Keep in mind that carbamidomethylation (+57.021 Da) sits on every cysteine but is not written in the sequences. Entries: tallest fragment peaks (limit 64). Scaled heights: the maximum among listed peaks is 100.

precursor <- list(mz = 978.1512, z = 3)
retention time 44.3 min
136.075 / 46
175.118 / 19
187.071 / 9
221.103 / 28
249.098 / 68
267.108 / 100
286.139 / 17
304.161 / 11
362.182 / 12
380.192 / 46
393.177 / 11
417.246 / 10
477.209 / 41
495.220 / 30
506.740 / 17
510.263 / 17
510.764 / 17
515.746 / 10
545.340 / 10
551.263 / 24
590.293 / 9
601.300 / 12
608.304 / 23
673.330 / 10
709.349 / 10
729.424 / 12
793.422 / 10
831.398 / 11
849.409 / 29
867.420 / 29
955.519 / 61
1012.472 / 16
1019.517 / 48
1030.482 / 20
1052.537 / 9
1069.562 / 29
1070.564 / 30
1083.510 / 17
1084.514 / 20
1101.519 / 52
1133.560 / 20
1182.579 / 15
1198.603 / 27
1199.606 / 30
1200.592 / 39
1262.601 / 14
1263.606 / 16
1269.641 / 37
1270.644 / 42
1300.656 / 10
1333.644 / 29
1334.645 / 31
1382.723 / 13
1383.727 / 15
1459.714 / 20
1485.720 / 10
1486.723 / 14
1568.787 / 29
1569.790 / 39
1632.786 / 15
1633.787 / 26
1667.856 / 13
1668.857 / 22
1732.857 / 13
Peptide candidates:
1. EHIDLTGTYAVVGEIAENPETM(ox)KIER isolated at M+1 (90%)
Elemental formula: C126H203N33O45S | Calculated monoisotopic mass: 2930.4332 Da | Share of listed intensity explained: 93% | Precursor neutral mass: 2931.432 Da (M+1 peak)
Peak assignments:
Y immonium: 136.075
y(1): 175.118
internal-GE: 187.071
b(2)-H2O: 249.098
b(2): 267.108
internal-VGE: 286.139
y(2): 304.161
b(3)-H2O: 362.182
b(3): 380.192
internal-GTYA: 393.177
y(3): 417.246
b(4)-H2O: 477.209
b(4): 495.220
b(9)-H2O++: 506.740
y(8)++: 510.263
y(8)++ iso1: 510.764
b(9)++: 515.746
y(4): 545.340
b(10)++: 551.263
b(5)-H2O: 590.293
b(5): 608.304
b(6): 709.349
y(6)-CH4SO: 729.424
y(6): 793.422
b(8)-H2O: 849.409
b(8): 867.420
y(8)-CH4SO: 955.519
b(9)-H2O: 1012.472
y(8): 1019.517
b(9): 1030.482
y(9)-CH4SO: 1069.562
y(9)-CH4SO iso1: 1070.564
b(10)-H2O: 1083.510
b(10)-H2O iso1: 1084.514
b(10): 1101.519
y(9): 1133.560
b(11)-H2O: 1182.579
y(10)-CH4SO: 1198.603
y(10)-CH4SO iso1: 1199.606
b(11): 1200.592
y(10): 1262.601
y(10) iso1: 1263.606
y(11)-CH4SO: 1269.641
y(11)-CH4SO iso1: 1270.644
y(11): 1333.644
y(11) iso1: 1334.645
y(12)-CH4SO: 1382.723
y(12)-CH4SO iso1: 1383.727
b(14): 1485.720
b(14) iso1: 1486.723
y(14)-CH4SO: 1568.787
y(14)-CH4SO iso1: 1569.790
y(14): 1632.786
y(14) iso1: 1633.787
y(15)-CH4SO: 1667.856
y(15)-CH4SO iso1: 1668.857

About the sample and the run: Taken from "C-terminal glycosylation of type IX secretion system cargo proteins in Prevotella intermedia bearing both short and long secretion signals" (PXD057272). The biological source of the sample is Prevotella intermedia ATCC 25611 = DSM 20706. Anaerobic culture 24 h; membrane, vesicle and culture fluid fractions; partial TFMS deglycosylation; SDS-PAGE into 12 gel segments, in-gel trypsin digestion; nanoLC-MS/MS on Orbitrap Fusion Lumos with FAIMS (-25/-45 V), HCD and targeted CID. Sample details: strain: ATCC 25611; medium: brain-heart infusion and tryptic soy broth with hemin, vitamin K and cysteine; time: 24 h growth. Protein cleavage by trypsin. These spectra were measured on Orbitrap Fusion Lumos.